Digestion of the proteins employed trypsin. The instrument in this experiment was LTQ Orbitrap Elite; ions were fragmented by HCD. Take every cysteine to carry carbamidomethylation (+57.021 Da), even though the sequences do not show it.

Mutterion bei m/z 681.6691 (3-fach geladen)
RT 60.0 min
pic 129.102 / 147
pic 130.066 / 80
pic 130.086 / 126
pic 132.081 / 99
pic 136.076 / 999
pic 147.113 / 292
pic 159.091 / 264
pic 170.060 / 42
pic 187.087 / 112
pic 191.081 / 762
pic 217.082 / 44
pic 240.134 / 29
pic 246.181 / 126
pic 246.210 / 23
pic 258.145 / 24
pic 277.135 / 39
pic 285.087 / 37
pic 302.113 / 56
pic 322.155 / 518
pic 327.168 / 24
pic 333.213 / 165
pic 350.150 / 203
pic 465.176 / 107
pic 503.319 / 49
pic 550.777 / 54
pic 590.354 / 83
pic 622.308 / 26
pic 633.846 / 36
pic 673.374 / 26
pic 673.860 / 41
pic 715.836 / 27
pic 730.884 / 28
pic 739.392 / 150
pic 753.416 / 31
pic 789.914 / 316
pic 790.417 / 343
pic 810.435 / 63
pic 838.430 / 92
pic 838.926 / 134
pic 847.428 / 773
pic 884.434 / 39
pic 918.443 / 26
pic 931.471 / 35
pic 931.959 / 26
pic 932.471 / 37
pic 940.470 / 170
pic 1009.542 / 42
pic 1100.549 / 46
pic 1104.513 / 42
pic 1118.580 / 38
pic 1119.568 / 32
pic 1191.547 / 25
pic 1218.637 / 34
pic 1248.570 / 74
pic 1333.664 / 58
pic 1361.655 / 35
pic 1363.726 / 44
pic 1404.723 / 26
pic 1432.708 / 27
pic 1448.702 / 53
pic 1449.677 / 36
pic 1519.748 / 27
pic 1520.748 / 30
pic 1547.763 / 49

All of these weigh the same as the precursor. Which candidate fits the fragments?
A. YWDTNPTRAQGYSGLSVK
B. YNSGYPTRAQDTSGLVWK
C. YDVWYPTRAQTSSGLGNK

Answer: A

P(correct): 99%
Interpreted peaks: 147.113 = y1, 246.181 = y2, 333.213 = y3, 503.319 = y5, 590.354 = y6, 753.416 = y7, 810.435 = y8, 633.846 = y12²⁺, 1363.726 = y13, 739.392 = y14²⁺, 789.914 = y15²⁺, 847.428 = y16²⁺, 940.470 = y17²⁺, 350.150 = b2, 465.176 = b3, 129.102 = y1-H2O, 130.086 = y1-NH3, 673.860 = y13-NH3²⁺, 730.884 = y14-NH3²⁺, 838.430 = y16-H2O²⁺, 931.471 = y17-H2O²⁺, 931.959 = y17-NH3²⁺, 322.155 = a2, 217.082 = DT internal, 240.134 = SGL-H2O internal, 258.145 = SGL internal, 302.113 = WD internal, 136.076 = imm(Y), 159.091 = imm(W), 790.417 = y15²⁺ 13C, 838.926 = y16-H2O²⁺ 13C